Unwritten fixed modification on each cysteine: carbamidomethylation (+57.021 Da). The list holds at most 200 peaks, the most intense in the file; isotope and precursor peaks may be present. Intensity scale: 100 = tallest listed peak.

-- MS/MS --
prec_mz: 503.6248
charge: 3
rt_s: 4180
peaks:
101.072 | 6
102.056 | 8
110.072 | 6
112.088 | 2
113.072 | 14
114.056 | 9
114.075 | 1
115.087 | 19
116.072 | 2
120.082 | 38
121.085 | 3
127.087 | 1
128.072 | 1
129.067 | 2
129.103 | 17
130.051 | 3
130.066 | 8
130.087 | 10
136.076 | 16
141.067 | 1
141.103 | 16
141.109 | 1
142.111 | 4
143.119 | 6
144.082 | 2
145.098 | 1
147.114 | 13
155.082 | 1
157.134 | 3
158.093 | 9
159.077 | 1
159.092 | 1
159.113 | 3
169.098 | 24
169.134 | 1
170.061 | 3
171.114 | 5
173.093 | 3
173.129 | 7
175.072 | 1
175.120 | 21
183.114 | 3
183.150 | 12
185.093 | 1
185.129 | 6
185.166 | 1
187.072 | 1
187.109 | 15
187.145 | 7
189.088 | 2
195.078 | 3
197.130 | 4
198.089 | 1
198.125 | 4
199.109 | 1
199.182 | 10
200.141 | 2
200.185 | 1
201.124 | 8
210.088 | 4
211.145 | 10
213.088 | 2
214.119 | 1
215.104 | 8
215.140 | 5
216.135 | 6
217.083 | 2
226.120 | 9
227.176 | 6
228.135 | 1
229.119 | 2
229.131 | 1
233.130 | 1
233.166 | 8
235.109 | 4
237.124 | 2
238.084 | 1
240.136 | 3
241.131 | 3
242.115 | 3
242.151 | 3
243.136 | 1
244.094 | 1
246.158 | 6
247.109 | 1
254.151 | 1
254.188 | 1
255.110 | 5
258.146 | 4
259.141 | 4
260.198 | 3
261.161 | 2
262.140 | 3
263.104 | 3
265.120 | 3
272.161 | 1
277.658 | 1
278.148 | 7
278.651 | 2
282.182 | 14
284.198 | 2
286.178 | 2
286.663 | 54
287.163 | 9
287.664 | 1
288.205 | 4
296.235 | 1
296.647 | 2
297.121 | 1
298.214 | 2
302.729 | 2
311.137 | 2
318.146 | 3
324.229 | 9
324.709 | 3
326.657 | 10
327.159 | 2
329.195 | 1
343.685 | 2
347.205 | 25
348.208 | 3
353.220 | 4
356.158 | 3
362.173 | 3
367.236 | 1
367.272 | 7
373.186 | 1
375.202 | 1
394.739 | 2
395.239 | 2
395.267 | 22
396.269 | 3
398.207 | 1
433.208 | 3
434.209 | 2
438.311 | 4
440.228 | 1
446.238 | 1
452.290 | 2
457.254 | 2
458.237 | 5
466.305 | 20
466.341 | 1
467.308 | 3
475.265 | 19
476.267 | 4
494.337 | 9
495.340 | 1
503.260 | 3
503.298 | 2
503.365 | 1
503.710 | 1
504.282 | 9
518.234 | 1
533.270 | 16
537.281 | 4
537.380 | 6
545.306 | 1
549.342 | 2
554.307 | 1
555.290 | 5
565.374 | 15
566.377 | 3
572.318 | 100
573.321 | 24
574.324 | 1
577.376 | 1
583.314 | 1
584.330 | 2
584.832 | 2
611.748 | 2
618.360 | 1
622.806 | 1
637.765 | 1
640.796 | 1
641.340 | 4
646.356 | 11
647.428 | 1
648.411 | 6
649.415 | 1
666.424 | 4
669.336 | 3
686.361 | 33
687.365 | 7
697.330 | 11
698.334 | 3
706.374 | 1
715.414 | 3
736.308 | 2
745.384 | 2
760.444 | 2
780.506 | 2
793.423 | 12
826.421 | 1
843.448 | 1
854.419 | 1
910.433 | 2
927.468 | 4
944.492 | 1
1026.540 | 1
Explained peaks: 175.120 -> y1, 246.158 -> y2, 347.205 -> y3, 475.265 -> y4, 572.318 -> y5, 286.663 -> y5++, 686.361 -> y6, 343.685 -> y6++, 843.448 -> y7, 944.492 -> y8, 169.098 -> b2, 282.182 -> b3, 395.267 -> b4, 466.305 -> b5, 565.374 -> b6, 666.424 -> b7, 158.093 -> y1-NH3, 229.131 -> y2-NH3, 329.195 -> y3-H2O, 457.254 -> y4-H2O, 458.237 -> y4-NH3, 554.307 -> y5-H2O, 555.290 -> y5-NH3, 277.658 -> y5-H2O++, 278.148 -> y5-NH3++, 669.336 -> y6-NH3, 826.421 -> y7-NH3, 927.468 -> y8-NH3, 1026.540 -> y9-NH3, 648.411 -> b7-H2O, 141.103 -> a2, 254.188 -> a3, 367.272 -> a4, 438.311 -> a5, 537.380 -> a6, 143.119 -> AV-CO internal, 145.098 -> TA-CO internal, 155.082 -> TA-H2O internal, 157.134 -> IA-CO internal, 171.114 -> AV internal, 173.093 -> TA internal, 173.129 -> VT-CO internal, 183.114 -> VT-H2O internal, 183.150 -> PI-CO internal, 185.129 -> IA internal, 198.125 -> PQ-CO internal, 199.182 -> II-CO internal, 201.124 -> VT internal, 211.145 -> PI internal, 226.120 -> PQ internal, 227.176 -> II internal, 241.131 -> TR(+0.98)-H2O internal, 254.151 -> AVT-H2O internal, 259.141 -> TR(+0.98) internal, 272.161 -> AVT internal, 284.198 -> IAV internal, 298.214 -> IIA internal, 324.229 -> PII internal, 373.186 -> TR(+0.98)N internal, 398.207 -> PQTA internal, 494.337 -> PIIAV internal, 101.072 -> immonium Q, 112.088 -> immonium R-NH3, 200.185 -> II-CO internal isotope, 278.651 -> y5-NH3++ isotope, 287.163 -> y5++ isotope, 287.664 -> y5++ 2nd isotope, 348.208 -> y3 isotope, 396.269 -> b4 isotope, 467.308 -> b5 isotope, 476.267 -> y4 isotope, 495.340 -> PIIAV internal isotope, 566.377 -> b6 isotope, 573.321 -> y5 isotope, 574.324 -> y5 2nd isotope, 649.415 -> b7-H2O isotope, 687.365 -> y6 isotope
Call: APIIAVTR(+0.98)NPQTAR
Estimated probability: 99%
Molecular formula: C65H113N21O20
Precursor mass error: +3.6 ppm
Matched intensity: 58%
Measured neutral mass: 1507.853 Da
Residues the ladder does not order: A1-P2

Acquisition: Source species: Homo sapiens. The sample: material: saliva; clinical group: healthy; fraction: 2. Proteins were subjected to digestion with trypsin. Fragmented using HCD.